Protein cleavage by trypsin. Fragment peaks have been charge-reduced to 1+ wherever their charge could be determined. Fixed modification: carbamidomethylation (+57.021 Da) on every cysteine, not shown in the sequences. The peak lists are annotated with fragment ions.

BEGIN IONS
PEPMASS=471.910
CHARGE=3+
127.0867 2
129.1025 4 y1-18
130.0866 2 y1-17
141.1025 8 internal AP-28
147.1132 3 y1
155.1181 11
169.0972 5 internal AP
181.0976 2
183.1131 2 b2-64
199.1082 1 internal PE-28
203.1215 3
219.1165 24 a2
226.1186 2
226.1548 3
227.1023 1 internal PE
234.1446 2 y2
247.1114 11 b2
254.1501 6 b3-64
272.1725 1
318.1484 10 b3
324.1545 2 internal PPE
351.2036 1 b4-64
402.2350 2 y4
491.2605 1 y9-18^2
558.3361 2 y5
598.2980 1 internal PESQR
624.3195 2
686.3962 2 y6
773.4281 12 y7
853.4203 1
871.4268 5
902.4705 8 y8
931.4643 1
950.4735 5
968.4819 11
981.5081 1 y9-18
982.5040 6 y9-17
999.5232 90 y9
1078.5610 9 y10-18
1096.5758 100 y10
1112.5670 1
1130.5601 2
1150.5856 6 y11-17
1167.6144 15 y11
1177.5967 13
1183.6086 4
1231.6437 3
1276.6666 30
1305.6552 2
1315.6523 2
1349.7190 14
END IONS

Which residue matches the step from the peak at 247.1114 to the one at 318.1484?
Between the peaks lies a gap of 71.0370, matching alanine (A), for which the residue mass is 71.0371.

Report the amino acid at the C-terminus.
K = lysine.

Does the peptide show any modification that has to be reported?
Yes, this peptide has oxidation on M1.

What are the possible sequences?
M[Oxidation]VAPPESQRPASK 99%